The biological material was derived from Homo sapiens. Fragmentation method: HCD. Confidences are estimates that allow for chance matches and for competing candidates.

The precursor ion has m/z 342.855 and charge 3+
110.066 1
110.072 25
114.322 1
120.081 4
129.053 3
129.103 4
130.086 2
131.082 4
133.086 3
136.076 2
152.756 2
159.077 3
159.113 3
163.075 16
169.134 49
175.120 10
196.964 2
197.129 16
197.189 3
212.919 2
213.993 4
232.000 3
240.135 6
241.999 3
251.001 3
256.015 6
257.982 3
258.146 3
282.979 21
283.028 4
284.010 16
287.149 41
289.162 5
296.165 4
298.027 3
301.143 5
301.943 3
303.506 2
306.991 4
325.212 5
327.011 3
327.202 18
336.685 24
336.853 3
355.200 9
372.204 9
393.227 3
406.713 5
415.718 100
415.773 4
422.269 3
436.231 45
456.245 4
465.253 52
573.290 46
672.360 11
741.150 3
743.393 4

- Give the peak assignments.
  110.072 = imm H, 120.081 = imm F, 131.082 = internal SA-CO, 159.077 = internal SA, 169.134 = a(2), 175.120 = y(1), 197.129 = b(2), 240.135 = internal VSA-H2O, 258.146 = internal VSA, 287.149 = y(4)^2+, 289.162 = y(2), 296.165 = b(6)^2+, 327.202 = a(4), 336.685 = y(5)^2+, 336.853 = parent-H2O^3+, 355.200 = b(4), 372.204 = y(6)^2+, 406.713 = y(7)-H2O^2+, 415.718 = y(7)^2+, 436.231 = y(3), 456.245 = y(8)-H2O^2+, 465.253 = y(8)^2+, 573.290 = y(4), 672.360 = y(5), 743.393 = y(6)

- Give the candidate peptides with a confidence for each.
  PVSAVHFNR (99%)